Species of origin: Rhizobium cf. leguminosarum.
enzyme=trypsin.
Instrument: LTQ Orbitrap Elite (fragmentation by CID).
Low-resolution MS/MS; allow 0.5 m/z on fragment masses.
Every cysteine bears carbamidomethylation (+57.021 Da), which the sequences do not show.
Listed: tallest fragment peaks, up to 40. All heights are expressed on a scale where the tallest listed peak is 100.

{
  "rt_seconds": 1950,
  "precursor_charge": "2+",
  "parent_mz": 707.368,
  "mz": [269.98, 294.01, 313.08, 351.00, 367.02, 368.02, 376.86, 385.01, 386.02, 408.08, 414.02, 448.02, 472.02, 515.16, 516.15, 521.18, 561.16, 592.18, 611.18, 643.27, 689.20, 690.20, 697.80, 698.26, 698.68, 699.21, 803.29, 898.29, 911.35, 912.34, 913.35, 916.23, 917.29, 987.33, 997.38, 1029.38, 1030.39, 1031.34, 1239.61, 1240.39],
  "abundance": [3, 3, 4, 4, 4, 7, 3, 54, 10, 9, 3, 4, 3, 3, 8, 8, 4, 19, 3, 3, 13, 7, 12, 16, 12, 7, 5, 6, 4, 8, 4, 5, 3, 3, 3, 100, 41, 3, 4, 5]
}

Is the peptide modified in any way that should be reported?
No reportable modification.

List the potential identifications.
RIDPETGEVLER - very strong

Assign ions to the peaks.
269.98 is b2, 367.02 is b3-H2O, 368.02 is b3-NH3, 385.01 is b3, 386.02 is b3 13C, 515.16 is y9++, 516.15 is y4, 611.18 is b5, 698.26 is precursor-H2O++, 803.29 is y7, 898.29 is b8, 997.38 is b9, 1029.38 is y9, 1030.39 is y9 13C, 1240.39 is y11-NH3

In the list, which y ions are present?
y4, y7 and y9.

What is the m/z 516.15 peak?
Peak m/z 516.15 -> y4: the last 4 residues (VLER), charge 1+.